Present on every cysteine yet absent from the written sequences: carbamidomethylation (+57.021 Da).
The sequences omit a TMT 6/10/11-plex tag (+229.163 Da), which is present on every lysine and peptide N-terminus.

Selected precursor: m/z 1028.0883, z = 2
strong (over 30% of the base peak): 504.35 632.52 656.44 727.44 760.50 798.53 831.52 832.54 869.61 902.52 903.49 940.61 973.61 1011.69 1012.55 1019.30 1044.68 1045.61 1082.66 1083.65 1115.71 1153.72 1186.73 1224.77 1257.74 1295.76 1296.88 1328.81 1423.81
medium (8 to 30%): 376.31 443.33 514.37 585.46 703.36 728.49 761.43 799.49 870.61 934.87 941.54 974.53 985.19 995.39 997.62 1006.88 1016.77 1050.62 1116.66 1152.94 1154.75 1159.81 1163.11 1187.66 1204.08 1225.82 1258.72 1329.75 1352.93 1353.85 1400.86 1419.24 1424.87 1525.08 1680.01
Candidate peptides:
1. AAAAAAAAAAAAAAAGAGAGAK (confidence 99%)
Modified residues: only the fixed ones
Molecular formula: C82[13C]8H153N25[15N]2O27
Calculated monoisotopic mass: 2054.1638 Da
Explained intensity: 88%
Source protein: Solute carrier family 12 member 2 (SLC12A2, P55011)
Protein's organism: Homo sapiens
Precursor neutral mass: 2054.162 Da
Stretches of unproven order: A1-A3, G18-A19, G20-A21
Assignments:
  376.31 y1
  504.35 y3
  632.52 y5
  703.36 y6
  760.50 y7
  831.52 y8
  902.52 y9
  973.61 y10
  1044.68 y11
  1115.71 y12
  1186.73 y13
  1257.74 y14
  1328.81 y15
  443.33 b3
  514.37 b4
  585.46 b5
  656.44 b6
  727.44 b7
  798.53 b8
  869.61 b9
  940.61 b10
  1011.69 b11
  1082.66 b12
  1153.72 b13
  1224.77 b14
  1295.76 b15
  1352.93 b16
  1423.81 b17
  1680.01 b21
  1019.30 prec-18^2+
  728.49 b7 iso1
  761.43 y7 iso1
  799.49 b8 iso1
  832.54 y8 iso1
  870.61 b9 iso1
  903.49 y9 iso1
  941.54 b10 iso1
  974.53 y10 iso1
  1012.55 b11 iso1
  1045.61 y11 iso1
  1083.65 b12 iso1
  1116.66 y12 iso1
  1154.75 b13 iso1
  1187.66 y13 iso1
  1225.82 b14 iso1
  1258.72 y14 iso1
  1296.88 b15 iso1
  1329.75 y15 iso1
  1353.85 b16 iso1
  1424.87 b17 iso1

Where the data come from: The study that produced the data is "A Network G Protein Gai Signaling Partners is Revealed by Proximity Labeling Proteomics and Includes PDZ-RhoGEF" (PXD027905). Sampled organism(s): Homo sapiens. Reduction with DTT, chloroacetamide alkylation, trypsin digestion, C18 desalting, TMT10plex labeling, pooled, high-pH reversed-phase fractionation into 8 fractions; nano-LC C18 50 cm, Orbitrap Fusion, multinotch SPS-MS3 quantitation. Proteins were subjected to digestion with trypsin. Which instrument and fragmentation? Orbitrap Fusion and CID. Low-resolution MS/MS; allow 0.5 m/z on fragment masses.